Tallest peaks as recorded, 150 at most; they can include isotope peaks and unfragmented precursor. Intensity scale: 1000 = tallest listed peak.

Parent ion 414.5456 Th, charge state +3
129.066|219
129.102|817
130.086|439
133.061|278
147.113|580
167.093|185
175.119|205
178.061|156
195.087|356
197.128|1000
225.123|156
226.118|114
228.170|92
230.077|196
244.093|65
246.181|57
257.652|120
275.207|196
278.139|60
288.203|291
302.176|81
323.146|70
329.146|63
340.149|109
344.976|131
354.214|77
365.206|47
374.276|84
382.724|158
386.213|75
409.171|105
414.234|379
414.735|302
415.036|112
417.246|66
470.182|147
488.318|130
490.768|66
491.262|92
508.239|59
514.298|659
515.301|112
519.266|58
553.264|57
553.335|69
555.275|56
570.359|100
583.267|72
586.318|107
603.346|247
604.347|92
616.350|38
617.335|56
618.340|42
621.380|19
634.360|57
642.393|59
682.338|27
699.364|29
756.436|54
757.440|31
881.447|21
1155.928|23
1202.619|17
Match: DQQNNKPEIR, confident
PTMs: none | Theoretical neutral mass: 1240.6160 Da | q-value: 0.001 | Neutral mass: 1240.615 Da | Residues whose order the peaks leave open: D1-Q2, Q3-N4
Identified fragments: 175.119 is y1; 244.093 is b2; 257.652 is y4++; 288.203 is y2; 417.246 is y3; 490.768 is y8-H2O++; 491.262 is y8-NH3++; 514.298 is y4; 515.301 is y4 13C; 642.393 is y5; 756.436 is y6; 757.440 is y6 13C
Probable second peptide in the scan: GHQM[Oxidation]LVK (2+, m/z 414.72): 147.113 is y1; 195.087 is b2; 246.181 is y2; 323.146 is b3; 470.182 is b4; 583.267 is b5; 634.360 is y5; 682.338 is b6

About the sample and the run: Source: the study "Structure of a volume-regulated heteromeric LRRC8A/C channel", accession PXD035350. Species in the dataset: Homo sapiens and Mus musculus. The peptides come from proteins digested with trypsin. Analysis was carried out on Orbitrap Exploris 480.